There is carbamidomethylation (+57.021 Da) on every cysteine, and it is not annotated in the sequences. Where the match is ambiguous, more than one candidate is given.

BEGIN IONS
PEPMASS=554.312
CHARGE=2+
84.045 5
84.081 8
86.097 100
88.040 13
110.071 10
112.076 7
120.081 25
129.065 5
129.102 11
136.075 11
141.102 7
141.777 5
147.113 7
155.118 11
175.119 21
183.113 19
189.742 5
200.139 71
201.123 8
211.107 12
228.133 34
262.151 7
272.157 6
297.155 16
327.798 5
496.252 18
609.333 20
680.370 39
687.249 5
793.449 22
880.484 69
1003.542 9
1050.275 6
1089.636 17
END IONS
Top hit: NLSLAIFSSR
Reliability: 99%
Mods: none
Explained intensity: 77%
Backbone bonds with an ion: 7 of 9
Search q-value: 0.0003
Source protein: single-stranded DNA cytosine deaminase (Apobec3, A0A8I6GL83)
Location: 135-144
Protein's organism: Rattus norvegicus
Stretches of unproven order: N1-L2, F7-S8
Peaks accounted for: 175.119 = y1, 262.151 = y2, 496.252 = y4, 609.333 = y5, 680.370 = y6, 793.449 = y7, 880.484 = y8, 228.133 = b2, 211.107 = b2-NH3, 297.155 = b3-H2O, 200.139 = a2, 183.113 = int LS-H2O, 201.123 = int LS, 272.157 = int SLA, 86.097 = imm L/I, 120.081 = imm F

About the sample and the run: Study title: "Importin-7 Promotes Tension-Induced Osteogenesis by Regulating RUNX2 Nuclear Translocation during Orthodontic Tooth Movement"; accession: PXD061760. The sample was taken from Rattus norvegicus. Sample conditions: material: bone marrow mesenchymal stem cells (lysate); pull-down: anti-IPO7 antibody; extract: immunoprecipitate. Protein cleavage by trypsin. MS instrument: Q Exactive. The software merged each recognised isotope cluster into one peak at charge 1.